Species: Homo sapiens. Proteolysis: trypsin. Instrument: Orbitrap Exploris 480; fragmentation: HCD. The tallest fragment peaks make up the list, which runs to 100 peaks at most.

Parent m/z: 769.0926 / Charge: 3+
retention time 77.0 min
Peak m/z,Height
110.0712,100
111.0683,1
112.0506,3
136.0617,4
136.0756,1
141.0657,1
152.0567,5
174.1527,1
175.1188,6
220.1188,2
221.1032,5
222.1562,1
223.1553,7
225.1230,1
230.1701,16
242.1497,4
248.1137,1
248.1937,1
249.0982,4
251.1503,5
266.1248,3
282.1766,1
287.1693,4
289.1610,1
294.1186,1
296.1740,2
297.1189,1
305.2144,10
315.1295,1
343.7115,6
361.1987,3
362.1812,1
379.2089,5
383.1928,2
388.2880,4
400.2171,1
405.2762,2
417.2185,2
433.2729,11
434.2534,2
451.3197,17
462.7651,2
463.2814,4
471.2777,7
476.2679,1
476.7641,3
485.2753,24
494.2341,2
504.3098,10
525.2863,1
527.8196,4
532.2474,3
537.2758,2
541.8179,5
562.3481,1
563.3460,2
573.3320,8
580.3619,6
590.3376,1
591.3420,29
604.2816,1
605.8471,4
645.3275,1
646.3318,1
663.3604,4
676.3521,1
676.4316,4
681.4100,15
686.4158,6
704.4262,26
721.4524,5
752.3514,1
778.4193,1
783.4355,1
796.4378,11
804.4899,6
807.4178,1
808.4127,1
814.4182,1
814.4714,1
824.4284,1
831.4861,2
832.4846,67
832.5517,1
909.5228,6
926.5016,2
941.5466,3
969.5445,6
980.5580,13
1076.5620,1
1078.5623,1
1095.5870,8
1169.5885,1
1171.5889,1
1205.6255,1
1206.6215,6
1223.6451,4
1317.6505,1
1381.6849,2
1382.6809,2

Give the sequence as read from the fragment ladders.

Precursor neutral mass is 2304.256 Da (m/z 769.0926, charge state 3+).

The y series goes from the C-terminus, and its starting value is water plus a proton (19.018):
y1 451.3197: +432.3019 = K(+304.21)
y2 580.3619: +129.0422 = E
y3 681.4100: +101.0481 = T
y4 796.4378: +115.0278 = D
y5 909.5228: +113.0850 = L/I
y6 980.5580: +71.0352 = A
y7 1095.5870: +115.0290 = maybe D
y8 1223.6451: +128.0581 = Q
Delta (MH+ - last y): 1081.62 = a gap that this step does not resolve

Take a proton (1.007) as the start and read the b series from the N-terminus:
b1 433.2729: +432.2656 = Q with the terminal +304.21
b2 504.3098: +71.0369 = A
b3 591.3420: +87.0322 = S
b4 704.4262: +113.0842 = L/I
b5 832.4846: +128.0584 = Q
b6 969.5445: +137.0599 = H

Joining the ladders at b 969.5445 and y 1223.6451: 113.08 = L/I

Partial sequence: [TMTpro]-QASLQHLQ[115.0290 Da]ALDTEK[TMTpro]. Leu and Ile weigh the same, so both are written L.

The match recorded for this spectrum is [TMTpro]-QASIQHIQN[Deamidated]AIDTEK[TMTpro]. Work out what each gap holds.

N[Deamidated] accounts for the 115.0290 gap (calc. 115.027).
The peptide's calculated mass is 2304.257 Da.

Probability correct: 99%
Identified fragments: 451.32 -> y1; 580.36 -> y2; 681.41 -> y3; 796.44 -> y4; 909.52 -> y5; 980.56 -> y6; 1095.59 -> y7; 1223.65 -> y8; 433.27 -> b1; 504.31 -> b2; 591.34 -> b3; 704.43 -> b4; 832.48 -> b5; 969.54 -> b6; 485.28 -> b6++; 541.82 -> b7++; 605.85 -> b8++; 663.36 -> b9++; 562.35 -> y2-H2O; 778.42 -> y4-H2O; 1078.56 -> y7-NH3; 1205.63 -> y8-H2O; 1206.62 -> y8-NH3; 573.33 -> b3-H2O; 686.42 -> b4-H2O; 814.47 -> b5-H2O; 476.27 -> b6-H2O++; 476.76 -> b6-NH3++; 405.28 -> a1; 563.35 -> a3; 676.43 -> a4; 804.49 -> a5; 941.55 -> a6; 223.16 -> int(HI-CO); 242.15 -> int(IQ); 251.15 -> int(HI); 266.12 -> int(QH); 315.13 -> int(QN[Deamidated]A); 379.21 -> int(IQH); 400.22 -> int(ASIQ); 494.23 -> int(HIQN[Deamidated]); 110.07 -> H immonium; 305.21 -> tag ion